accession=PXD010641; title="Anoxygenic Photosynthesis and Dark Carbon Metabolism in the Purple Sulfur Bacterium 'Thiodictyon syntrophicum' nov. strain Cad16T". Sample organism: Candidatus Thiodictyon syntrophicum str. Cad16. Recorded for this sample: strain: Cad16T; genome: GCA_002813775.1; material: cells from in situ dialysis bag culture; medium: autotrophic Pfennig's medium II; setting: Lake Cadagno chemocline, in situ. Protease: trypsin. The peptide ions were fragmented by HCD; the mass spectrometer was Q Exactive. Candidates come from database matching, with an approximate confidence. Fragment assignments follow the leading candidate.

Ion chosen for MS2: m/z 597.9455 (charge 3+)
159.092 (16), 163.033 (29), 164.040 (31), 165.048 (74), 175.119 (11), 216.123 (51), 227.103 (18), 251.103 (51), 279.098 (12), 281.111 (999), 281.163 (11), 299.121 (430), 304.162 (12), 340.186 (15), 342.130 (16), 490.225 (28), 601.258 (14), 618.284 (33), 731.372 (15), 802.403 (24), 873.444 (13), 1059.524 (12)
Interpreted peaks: y1 (175.119), y2 (304.162), y4 (490.225), y5 (618.284), y6 (731.372), y7 (802.403), y8 (873.444), y9 (1059.524), b2 (279.098), y5-NH3 (601.258), a2 (251.103), Imm-W (159.092)
Peptide candidates:
  DYDPELWAAIQGEER, probability 0.90
Modified residues: none
Elemental formula: C79H114N20O28
Theoretical neutral mass: 1790.8111 Da
Share of listed intensity explained: 13%
Bond coverage: 9 of 14
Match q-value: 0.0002
Source protein: Serine hydroxymethyltransferase (glyA, A0A2K8UBH2)
Position in protein: 10-24
Neutral mass: 1790.815 Da
Residues whose order the peaks leave open: D1-Y2, D3-L6, G12-E13